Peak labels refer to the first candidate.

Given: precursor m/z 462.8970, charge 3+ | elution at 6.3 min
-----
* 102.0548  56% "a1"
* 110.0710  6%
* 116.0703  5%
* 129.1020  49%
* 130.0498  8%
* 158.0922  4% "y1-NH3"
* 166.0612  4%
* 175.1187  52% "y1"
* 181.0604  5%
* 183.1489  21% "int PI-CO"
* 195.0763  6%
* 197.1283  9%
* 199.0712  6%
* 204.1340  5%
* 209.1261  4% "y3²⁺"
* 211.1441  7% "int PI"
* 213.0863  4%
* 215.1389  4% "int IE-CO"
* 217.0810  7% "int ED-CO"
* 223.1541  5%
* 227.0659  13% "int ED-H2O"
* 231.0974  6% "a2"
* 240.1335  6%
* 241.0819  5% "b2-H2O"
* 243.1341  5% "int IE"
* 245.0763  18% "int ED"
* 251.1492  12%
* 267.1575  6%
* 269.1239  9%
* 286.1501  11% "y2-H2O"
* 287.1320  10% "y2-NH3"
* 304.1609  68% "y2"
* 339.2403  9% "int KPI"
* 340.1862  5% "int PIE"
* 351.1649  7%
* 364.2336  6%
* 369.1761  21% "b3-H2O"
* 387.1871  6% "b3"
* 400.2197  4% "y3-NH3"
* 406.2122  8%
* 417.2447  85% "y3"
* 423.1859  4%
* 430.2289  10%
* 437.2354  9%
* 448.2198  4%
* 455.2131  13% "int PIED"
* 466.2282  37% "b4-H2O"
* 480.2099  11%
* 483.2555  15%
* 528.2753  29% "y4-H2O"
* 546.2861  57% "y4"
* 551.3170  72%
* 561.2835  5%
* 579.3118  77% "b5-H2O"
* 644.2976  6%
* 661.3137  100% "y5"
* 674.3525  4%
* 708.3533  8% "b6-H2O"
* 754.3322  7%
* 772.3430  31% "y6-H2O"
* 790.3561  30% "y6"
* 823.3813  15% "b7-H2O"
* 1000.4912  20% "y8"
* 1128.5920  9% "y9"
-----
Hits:
1. EEKPIEDEIER (prob. 0.99)
Modified residues: none | Monoisotopic mass: 1385.6674 Da | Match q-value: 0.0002 | Order not fixed by the main ion series: P4-I5

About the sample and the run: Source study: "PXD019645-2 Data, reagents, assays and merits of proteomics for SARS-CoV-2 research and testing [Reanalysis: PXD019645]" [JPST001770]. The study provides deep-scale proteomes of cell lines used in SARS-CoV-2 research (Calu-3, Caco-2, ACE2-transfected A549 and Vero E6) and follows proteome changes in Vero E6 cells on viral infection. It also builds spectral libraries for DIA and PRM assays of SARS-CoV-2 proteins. enzyme=trypsin. Measured on Orbitrap Fusion Lumos.